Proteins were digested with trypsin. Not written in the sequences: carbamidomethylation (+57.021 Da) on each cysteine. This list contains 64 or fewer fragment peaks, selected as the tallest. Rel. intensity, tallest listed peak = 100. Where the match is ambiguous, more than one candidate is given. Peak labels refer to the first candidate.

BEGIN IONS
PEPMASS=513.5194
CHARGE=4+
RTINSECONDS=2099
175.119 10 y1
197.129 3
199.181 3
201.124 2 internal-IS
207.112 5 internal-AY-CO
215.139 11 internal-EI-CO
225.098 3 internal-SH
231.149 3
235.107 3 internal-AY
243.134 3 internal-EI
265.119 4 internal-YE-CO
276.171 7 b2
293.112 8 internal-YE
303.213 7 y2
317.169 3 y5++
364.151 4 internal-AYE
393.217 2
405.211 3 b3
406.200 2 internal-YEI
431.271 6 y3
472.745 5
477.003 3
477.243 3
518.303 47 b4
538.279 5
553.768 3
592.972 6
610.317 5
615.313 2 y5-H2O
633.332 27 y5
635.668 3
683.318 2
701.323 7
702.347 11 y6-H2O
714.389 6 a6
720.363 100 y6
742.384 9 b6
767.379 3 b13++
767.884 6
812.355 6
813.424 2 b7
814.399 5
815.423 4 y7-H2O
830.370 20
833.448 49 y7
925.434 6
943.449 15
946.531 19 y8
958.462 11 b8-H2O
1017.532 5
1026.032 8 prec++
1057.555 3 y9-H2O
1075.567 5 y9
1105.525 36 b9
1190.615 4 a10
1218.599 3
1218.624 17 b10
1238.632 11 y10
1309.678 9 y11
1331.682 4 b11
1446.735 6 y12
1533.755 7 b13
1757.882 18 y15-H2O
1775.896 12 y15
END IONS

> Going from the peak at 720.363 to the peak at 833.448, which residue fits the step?
The observed gap, 113.085, agrees with the residue mass of leucine or isoleucine (L/I), 113.084.

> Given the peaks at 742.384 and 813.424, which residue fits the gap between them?
Difference 71.040, in line with alanine (A) (residue mass 71.037).

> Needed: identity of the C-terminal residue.
The residue is arginine (R).

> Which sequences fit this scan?
FKEISHAYEILSDSQKR 0.99

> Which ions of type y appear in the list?
y1, y2, y3, y5, y6, y7, y8, y9, y10, y11, y12 and y15.

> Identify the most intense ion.
The peak at m/z 720.363 belongs to y6, i.e. the last 6 residues (SDSQKR), charge 1+.

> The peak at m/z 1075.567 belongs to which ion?
For m/z 1075.567, the assignment is y9: the last 9 residues (EILSDSQKR), charge 1+.

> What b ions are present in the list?
b2, b3, b4, b6, b7, b9, b10, b11 and b13.